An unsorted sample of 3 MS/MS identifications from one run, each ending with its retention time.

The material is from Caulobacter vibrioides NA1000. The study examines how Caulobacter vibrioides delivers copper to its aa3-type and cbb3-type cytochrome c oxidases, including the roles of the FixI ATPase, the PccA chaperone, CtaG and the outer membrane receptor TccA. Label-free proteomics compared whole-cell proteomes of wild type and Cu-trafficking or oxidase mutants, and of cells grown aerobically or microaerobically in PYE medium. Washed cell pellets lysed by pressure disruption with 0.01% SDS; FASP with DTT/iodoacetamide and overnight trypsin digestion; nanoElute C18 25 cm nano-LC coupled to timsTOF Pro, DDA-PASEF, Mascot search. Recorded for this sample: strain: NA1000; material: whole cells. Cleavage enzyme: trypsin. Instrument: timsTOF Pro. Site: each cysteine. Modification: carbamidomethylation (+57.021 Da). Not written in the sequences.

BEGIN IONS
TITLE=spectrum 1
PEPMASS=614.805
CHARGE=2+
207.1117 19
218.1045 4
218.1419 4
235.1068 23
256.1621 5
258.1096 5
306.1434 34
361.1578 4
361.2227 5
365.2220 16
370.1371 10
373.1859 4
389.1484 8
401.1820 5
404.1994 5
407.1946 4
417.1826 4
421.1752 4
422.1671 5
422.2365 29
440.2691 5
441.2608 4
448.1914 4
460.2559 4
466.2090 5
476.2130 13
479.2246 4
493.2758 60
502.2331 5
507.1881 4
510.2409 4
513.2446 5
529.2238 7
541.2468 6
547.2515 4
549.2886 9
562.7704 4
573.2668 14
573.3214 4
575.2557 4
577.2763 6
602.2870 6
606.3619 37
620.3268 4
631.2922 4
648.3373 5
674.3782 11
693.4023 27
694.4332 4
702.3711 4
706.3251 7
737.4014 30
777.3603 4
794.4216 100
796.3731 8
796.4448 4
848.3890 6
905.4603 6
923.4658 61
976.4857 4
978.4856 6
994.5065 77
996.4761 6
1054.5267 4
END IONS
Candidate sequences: {"AYAEGMLAGFAK": 0.99}
Peak identities:
y3: 365.22
y4: 422.24
y5: 493.28
y6: 606.36
y7: 737.40
y8: 794.42
y9: 923.47
y10: 994.51
b2: 235.11
b3: 306.14
y9-H2O: 905.46
y10-H2O: 976.49
b4-H2O: 417.18
a2: 207.11
int(AEG): 258.11
int(AEGM): 389.15
RT: 37.4 min

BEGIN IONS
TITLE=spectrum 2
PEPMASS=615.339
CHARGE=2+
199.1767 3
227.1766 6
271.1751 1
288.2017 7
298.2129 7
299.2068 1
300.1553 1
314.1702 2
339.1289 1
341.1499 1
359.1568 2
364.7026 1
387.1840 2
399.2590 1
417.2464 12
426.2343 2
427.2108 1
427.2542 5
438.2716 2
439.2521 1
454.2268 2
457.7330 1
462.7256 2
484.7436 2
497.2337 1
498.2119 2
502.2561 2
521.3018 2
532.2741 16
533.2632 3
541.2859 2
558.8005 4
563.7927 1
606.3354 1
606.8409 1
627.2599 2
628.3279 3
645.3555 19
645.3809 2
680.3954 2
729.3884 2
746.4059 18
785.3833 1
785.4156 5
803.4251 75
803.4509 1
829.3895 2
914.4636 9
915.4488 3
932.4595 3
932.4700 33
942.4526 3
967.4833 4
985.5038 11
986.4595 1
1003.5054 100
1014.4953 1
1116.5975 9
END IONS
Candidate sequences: {"LLAEGTLDELR": 0.99}
Peak identities:
y2: 288.20
y3: 417.25
y4: 532.27
y5: 645.36
y6: 746.41
y7: 803.43
y8: 932.47
y9: 1003.51
y9²⁺: 502.26
y10: 1116.60
y10²⁺: 558.80
b2: 227.18
b3: 298.21
b4: 427.25
y2-NH3: 271.18
y5-NH3: 628.33
y6-NH3: 729.39
y6-H2O²⁺: 364.70
y7-H2O: 785.42
y8-H2O: 914.46
y8-NH3: 915.45
y8-H2O²⁺: 457.73
y9-H2O: 985.50
b7-H2O: 680.40
a2: 199.18
a4: 399.26
precursor-H2O²⁺: 606.34
int(LAE): 314.17
int(AEGT): 359.16
precursor-H2O²⁺+i: 606.84
RT: 36.4 min

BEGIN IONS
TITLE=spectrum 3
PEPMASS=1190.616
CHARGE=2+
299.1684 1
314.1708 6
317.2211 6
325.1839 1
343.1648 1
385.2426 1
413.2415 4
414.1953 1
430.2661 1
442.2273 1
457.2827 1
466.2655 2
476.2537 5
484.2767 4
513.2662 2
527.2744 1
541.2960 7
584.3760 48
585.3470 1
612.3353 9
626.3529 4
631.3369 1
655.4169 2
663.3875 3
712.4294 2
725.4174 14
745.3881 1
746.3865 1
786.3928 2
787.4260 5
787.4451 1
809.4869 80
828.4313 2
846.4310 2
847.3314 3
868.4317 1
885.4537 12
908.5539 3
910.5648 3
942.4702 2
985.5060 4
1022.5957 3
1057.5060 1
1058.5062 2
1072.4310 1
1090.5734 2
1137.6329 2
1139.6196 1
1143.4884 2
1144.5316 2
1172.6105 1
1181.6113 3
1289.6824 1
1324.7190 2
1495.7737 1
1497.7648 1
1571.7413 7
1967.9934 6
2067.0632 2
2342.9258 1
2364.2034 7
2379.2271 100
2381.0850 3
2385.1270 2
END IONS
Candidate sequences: {"VVDVQALCGDSVDNVPGAPGIGIK": 0.99}
Peak identities:
y3: 317.22
y6: 584.38
y7: 655.42
y8: 712.43
y9: 809.49
y10: 908.55
y11: 1022.60
y12: 1137.63
y16: 1495.77
y20: 1967.99
y21: 2067.06
b3: 314.17
b4: 413.24
b5: 541.30
b6: 612.34
b7: 725.42
b8: 885.45
b9: 942.47
b10: 1057.51
b11: 1144.53
b15: 1571.74
b8-NH3: 868.43
a4: 385.24
precursor-H2O²⁺: 1181.61
int(DVQA): 414.20
int(VDVQ): 442.23
b10+i: 1058.51
Looks chimeric with: TPITAFNTTTGAITTTPTISDVR, charge 2, m/z 1190.12; its peaks: b5 484.28, b7 745.39, y7 787.43, b8 846.43, y10 1090.57, b13 1289.68
RT: 39.6 min